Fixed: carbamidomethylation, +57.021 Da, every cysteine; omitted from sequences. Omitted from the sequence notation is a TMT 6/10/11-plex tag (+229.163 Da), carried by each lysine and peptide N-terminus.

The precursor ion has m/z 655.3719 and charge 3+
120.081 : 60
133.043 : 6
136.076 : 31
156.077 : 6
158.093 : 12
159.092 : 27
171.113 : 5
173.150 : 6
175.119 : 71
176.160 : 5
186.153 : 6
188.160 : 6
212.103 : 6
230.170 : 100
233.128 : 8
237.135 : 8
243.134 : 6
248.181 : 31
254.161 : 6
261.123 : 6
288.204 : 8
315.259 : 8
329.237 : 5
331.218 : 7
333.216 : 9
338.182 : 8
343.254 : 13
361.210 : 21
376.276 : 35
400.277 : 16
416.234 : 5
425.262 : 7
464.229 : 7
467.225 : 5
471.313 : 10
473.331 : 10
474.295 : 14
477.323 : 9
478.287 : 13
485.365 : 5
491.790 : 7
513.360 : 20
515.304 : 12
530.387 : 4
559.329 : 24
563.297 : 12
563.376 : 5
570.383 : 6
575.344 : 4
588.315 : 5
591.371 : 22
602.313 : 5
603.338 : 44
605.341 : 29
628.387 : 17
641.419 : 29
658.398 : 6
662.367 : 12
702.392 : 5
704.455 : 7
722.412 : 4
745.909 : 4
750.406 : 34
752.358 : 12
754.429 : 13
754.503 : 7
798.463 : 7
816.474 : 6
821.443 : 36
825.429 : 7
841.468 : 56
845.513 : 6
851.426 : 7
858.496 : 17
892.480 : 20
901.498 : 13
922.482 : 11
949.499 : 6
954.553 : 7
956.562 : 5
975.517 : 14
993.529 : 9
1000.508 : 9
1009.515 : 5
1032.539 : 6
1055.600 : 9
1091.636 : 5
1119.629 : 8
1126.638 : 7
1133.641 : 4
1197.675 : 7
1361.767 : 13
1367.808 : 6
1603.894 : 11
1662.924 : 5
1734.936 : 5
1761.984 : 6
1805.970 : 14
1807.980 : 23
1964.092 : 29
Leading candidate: MIEFAATIPRPFSVR
Certainty: firm, 99%
Elemental formula: C88[13C]4H147N22[15N]O22S
Monoisotopic mass: 1963.0916 Da
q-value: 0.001
Peak labels:
120.081,F immonium
158.093,y1-NH3
175.119,y1
230.170,tag ion
333.216,a1
361.210,b1
474.295,b2
575.344,a3
588.315,y5-NH3
603.338,b3
605.341,y5
722.412,a4
745.909,y13^2
750.406,b4
821.443,b5
841.468,y7-NH3
858.496,y7
892.480,b6
954.553,y8-NH3
975.517,b7-H2O
993.529,b7
1055.600,y9-NH3
1126.638,y10-NH3
1197.675,y11-NH3
1361.767,y12
1603.894,b12
1964.092,prec

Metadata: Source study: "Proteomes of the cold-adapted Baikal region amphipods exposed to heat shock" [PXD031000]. Sample conditions: organism: Eulimnogammarus cyaneus; material: whole body; mixed conditions: heat shock (24.6 °C, 24 h), control 6 °C before and after exposition, pooled reference. enzyme=trypsin. Instrument: Q Exactive. Peaks come from MaxQuant's processed lists, in which most multiply charged fragments are given as 1+.